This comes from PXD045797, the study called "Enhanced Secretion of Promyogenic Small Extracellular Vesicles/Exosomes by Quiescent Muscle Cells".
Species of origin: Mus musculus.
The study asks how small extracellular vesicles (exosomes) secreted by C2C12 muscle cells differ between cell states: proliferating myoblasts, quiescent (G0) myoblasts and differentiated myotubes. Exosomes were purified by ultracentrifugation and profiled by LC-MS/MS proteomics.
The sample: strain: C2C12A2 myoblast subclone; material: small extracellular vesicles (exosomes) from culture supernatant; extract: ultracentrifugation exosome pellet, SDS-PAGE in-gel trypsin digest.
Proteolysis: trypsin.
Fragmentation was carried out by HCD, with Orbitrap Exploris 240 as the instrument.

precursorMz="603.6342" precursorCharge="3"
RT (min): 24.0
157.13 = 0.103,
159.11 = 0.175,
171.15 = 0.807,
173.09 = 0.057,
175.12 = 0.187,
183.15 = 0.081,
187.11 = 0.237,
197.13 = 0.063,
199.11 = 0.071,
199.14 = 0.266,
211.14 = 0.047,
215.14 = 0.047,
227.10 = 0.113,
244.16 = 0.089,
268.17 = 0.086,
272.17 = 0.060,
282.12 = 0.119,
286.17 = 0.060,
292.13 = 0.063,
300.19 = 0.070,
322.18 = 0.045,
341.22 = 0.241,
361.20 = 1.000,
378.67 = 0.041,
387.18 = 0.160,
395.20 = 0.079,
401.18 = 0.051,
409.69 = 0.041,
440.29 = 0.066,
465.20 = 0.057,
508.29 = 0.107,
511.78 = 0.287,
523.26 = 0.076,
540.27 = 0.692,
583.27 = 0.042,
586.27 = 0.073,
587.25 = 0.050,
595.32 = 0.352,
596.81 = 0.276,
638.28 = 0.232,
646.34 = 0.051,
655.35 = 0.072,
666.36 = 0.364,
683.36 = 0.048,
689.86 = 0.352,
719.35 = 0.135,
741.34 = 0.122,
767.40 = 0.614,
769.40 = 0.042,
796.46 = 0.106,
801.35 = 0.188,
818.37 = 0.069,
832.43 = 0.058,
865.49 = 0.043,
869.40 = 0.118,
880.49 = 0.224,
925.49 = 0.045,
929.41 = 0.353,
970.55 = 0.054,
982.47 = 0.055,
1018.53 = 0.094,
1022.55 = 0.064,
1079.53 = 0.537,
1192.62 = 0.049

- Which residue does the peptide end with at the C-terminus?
  Residue: arginine (R).

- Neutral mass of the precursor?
  Neutral mass = 3 × (m/z − 1.00728) = 1807.881 Da.

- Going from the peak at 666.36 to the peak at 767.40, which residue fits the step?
  The separation is 101.04, consistent with threonine (T) at residue mass 101.05.

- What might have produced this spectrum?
    SGHIQDYQITASSVFR 0.99

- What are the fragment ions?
  175.12 (y1), 322.18 (y2), 508.29 (y4), 595.32 (y5), 666.36 (y6), 767.40 (y7), 880.49 (y8), 282.12 (b3), 395.20 (b4), 523.26 (b5), 638.28 (b6), 801.35 (b7), 401.18 (b7(2+)), 929.41 (b8), 465.20 (b8(2+)), 268.17 (int. ITA-H2O), 286.17 (int. ITA)

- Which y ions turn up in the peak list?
  y1, y2, y4, y5, y6, y7 and y8.

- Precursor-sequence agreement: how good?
  The error is -2.5 ppm, given a calculated m/z of 603.6357.

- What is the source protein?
  EGF-like repeat and discoidin I-like domain-containing protein 3 (Edil3, O35474), residues 327 to 342.